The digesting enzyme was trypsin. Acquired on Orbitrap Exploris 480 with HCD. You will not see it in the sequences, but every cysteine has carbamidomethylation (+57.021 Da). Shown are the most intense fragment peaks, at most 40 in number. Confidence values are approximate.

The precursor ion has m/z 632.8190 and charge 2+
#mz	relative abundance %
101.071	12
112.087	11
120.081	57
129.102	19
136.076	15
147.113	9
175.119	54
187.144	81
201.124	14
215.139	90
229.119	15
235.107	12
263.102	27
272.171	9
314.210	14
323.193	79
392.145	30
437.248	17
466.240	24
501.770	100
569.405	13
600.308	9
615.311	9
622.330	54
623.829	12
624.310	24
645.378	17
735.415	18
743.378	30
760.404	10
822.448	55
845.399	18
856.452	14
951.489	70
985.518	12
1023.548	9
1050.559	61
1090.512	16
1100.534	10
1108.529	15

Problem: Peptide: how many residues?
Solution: The peptide is 10 residues long.

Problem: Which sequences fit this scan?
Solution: FDEIDNSLRR
P(correct): 0.99
Other candidates: none found

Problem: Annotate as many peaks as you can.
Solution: 501.77 y8 2+, 323.19 y5 2+, 120.08 imm F, 175.12 y1, 743.38 y6-NH3, 392.15 b3, 263.10 b2, 437.25 y7 2+, 645.38 y5, 1090.51 b9, 229.12 int. ID, 201.12 int. SL, 235.11 a2, 112.09 imm R-NH3, 760.40 y6, 1100.53 y9-NH3